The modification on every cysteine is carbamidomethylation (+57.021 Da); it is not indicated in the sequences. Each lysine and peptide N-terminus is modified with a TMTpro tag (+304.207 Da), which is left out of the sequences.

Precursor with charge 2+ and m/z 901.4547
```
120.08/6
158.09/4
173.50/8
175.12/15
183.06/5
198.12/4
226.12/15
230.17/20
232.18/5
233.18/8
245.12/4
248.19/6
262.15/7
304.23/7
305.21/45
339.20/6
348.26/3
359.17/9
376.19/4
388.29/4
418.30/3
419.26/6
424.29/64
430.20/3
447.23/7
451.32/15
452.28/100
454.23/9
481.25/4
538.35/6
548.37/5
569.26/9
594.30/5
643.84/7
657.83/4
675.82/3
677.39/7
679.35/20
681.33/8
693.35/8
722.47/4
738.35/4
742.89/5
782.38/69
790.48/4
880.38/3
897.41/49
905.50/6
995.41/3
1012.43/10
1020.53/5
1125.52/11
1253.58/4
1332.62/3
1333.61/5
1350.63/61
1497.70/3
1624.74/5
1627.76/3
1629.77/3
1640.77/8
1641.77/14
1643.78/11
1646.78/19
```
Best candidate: FPQLDDTSFANSR
Probability correct: 99%
Formula: C73[13C]7H121N19[15N]2O26 | Calculated mass: 1800.8967 Da | Intensity explained: 72% | Bonds covered: 12 of 12 | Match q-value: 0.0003 | Source protein: Fatty acid synthase (Fasn, P12785) | Location: 1706-1718 | Organism: Rattus norvegicus | Measured neutral mass: 1800.895 Da | Order not fixed by the main ion series: none
Fragment ions:
```
120.08/6 "imm F"
158.09/4 "y(1)-NH3"
173.50/8 "?"
175.12/15 "y(1)"
183.06/5 "?"
198.12/4 "int. PQ-CO"
226.12/15 "int. PQ"
230.17/20 "?"
232.18/5 "?"
233.18/8 "?"
245.12/4 "y(2)-NH3"
248.19/6 "?"
262.15/7 "y(2)"
304.23/7 "?"
305.21/45 "tag ion"
339.20/6 "int. PQL"
348.26/3 "?"
359.17/9 "y(3)-NH3"
376.19/4 "y(3)"
388.29/4 "?"
418.30/3 "?"
419.26/6 "?"
424.29/64 "a(1)"
430.20/3 "y(4)-NH3"
447.23/7 "y(4)"
451.32/15 "?"
452.28/100 "b(1)"
454.23/9 "int. PQLD"
481.25/4 "?"
538.35/6 "?"
548.37/5 "?"
569.26/9 "int. PQLDD"
594.30/5 "y(5)"
643.84/7 "?"
657.83/4 "?"
675.82/3 "y(12) 2+"
677.39/7 "b(3)"
679.35/20 "?"
681.33/8 "y(6)"
693.35/8 "?"
722.47/4 "?"
738.35/4 "?"
742.89/5 "?"
782.38/69 "y(7)"
790.48/4 "b(4)"
880.38/3 "y(8)-NH3"
897.41/49 "y(8)"
905.50/6 "b(5)"
995.41/3 "y(9)-NH3"
1012.43/10 "y(9)"
1020.53/5 "b(6)"
1125.52/11 "y(10)"
1253.58/4 "y(11)"
1332.62/3 "y(12)-H2O"
1333.61/5 "y(12)-NH3"
1350.63/61 "y(12)"
1497.70/3 "?"
1624.74/5 "?"
1627.76/3 "?"
1629.77/3 "?"
1640.77/8 "?"
1641.77/14 "?"
1643.78/11 "?"
1646.78/19 "?"
```

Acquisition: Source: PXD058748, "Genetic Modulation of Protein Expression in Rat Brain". Organism(s): Rattus norvegicus. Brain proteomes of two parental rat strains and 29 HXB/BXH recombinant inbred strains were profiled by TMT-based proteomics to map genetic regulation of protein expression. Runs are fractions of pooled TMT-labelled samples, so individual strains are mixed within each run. The sample: material: whole brain. The peptides result from digestion with trypsin. The mass spectrometer used was Orbitrap Fusion, with HCD as the fragmentation method.